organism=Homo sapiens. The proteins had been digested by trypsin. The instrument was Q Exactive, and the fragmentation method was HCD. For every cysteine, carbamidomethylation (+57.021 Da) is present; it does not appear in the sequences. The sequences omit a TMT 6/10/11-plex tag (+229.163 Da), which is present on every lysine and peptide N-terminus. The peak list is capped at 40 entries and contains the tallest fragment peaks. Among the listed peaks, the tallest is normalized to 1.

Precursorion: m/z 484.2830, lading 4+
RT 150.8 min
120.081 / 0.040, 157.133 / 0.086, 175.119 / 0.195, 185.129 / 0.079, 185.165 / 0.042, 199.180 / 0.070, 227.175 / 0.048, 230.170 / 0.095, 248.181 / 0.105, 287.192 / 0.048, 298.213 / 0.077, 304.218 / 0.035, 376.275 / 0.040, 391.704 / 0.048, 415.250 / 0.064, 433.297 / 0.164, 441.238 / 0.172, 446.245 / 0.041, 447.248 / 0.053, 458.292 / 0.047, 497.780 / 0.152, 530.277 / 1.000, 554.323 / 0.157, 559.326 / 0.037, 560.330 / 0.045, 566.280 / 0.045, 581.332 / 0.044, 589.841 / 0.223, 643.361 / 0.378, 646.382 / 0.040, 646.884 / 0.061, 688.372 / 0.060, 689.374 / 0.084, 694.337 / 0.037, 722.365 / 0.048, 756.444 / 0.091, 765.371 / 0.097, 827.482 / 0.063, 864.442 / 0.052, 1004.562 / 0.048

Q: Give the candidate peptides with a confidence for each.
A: GQDLLALIVAQHRDR
Posterior probability: 99%

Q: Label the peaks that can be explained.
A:
530.277 → b3+
643.361 → b4+
589.841 → y10++
175.119 → y1+
441.238 → y7++
554.323 → y9++
497.780 → y8++
765.371 → y6-NH3+
230.170 → tag ion
756.444 → b5+
157.133 → int LA-CO
185.129 → int LA
298.213 → int LLA
199.180 → int LL-CO
415.250 → b2+
827.482 → b6+
646.884 → y11++ M+1
864.442 → y7-NH3+
391.704 → y6++
227.175 → int LL
287.192 → b1+
566.280 → y4-NH3+
581.332 → y10-NH3++
446.245 → y3+
646.382 → y11++
694.337 → y5-NH3+

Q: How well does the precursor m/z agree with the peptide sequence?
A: Calculated m/z 484.2838 implies an error of -1.6 ppm.

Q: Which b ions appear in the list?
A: b1, b2, b3, b4, b5 and b6.

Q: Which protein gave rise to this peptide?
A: Chromodomain-helicase-DNA-binding protein 1-like (CHD1L, Q86WJ1), residues 794 to 808.

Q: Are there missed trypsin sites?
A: Missed cleavage count: 1; located after R13.